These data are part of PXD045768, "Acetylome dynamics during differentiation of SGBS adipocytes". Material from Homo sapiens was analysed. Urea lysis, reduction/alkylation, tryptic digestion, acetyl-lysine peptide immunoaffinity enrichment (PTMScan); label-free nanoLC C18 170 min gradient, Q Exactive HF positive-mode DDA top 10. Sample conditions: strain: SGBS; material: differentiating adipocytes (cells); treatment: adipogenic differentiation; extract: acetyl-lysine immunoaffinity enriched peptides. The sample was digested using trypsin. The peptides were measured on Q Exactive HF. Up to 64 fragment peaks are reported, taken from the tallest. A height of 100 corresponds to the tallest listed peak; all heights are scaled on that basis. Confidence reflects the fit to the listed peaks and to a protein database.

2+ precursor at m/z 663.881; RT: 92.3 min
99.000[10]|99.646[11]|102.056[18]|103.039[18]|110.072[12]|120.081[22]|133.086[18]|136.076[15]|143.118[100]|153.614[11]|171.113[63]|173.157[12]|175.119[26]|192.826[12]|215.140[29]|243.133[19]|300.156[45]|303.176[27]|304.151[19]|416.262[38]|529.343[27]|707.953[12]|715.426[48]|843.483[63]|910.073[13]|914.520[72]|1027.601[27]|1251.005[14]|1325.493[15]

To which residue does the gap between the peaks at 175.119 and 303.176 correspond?
The residue mass of glutamine (Q) is 128.059, which matches the gap of 128.057.

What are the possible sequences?
GLELAQWLIQR (99%)

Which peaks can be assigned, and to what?
mz,ion
175.119,y1+ +R
303.176,y2+ +Q
416.262,y3+ +I
529.343,y4+ +L
715.426,y5+ +W
843.483,y6+ +Q
914.520,y7+ +A
1027.601,y8+ +L
171.113,b2+ +GL
300.156,b3+ +E
143.118,a2+
215.140,int(LE-CO)
243.133,int(LE)
102.056,imm(E)

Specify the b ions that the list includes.
b2 and b3.

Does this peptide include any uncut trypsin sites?
No, none.

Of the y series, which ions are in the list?
y1, y2, y3, y4, y5, y6, y7 and y8.

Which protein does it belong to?
Fatty acid synthase (FASN, P49327), residues 1897 to 1907.